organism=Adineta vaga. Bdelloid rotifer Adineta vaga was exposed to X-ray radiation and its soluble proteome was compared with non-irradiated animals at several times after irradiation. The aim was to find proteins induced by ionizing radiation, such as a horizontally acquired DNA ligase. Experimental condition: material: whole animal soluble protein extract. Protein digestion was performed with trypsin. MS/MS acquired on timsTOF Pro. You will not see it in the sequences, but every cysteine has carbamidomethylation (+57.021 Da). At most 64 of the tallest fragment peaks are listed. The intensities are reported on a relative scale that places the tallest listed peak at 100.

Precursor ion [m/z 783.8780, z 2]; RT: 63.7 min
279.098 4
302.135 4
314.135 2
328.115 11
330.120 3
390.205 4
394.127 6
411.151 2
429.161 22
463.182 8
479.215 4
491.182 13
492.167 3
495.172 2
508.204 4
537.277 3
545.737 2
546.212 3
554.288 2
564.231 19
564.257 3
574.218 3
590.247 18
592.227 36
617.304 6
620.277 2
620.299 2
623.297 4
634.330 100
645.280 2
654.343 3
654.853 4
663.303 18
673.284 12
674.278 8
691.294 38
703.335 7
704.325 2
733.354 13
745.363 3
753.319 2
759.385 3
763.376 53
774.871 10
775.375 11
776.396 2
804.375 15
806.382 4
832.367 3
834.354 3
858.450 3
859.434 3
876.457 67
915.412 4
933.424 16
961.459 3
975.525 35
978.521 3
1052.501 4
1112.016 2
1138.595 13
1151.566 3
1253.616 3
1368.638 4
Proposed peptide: TPDDYVLEPFQSR [near certain, 99%]
PTMs: none | Monoisotopic mass: 1565.7362 Da | Error: +3.4 ppm | Intensity explained: 82% | Bond coverage: 10 of 12 | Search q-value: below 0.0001 | Observed mass: 1565.741 Da | Residues the ladder does not order: Q11-R13
Explained peaks: internal-DY = 279.098, b_3 = 314.135, internal-PDD = 328.115, y_3 = 390.205, internal-DDY = 394.127, b_4-18 = 411.151, b_4 = 429.161, y_4 = 537.277, a_5 = 564.231, b_5-18 = 574.218, internal-PDDYV = 590.247, b_5 = 592.227, y_5-17 = 617.304, y_5 = 634.330, a_6 = 663.303, b_6-18 = 673.284, b_6 = 691.294, y_12^2 = 733.354, y_6-18 = 745.363, y_6 = 763.376, parent-18^2 = 774.871, parent-17^2 = 775.375, b_7 = 804.375, y_7-18 = 858.450, y_7-17 = 859.434, y_7 = 876.457, b_8-18 = 915.412, b_8 = 933.424, y_8 = 975.525, y_9 = 1138.595, y_10 = 1253.616, y_11 = 1368.638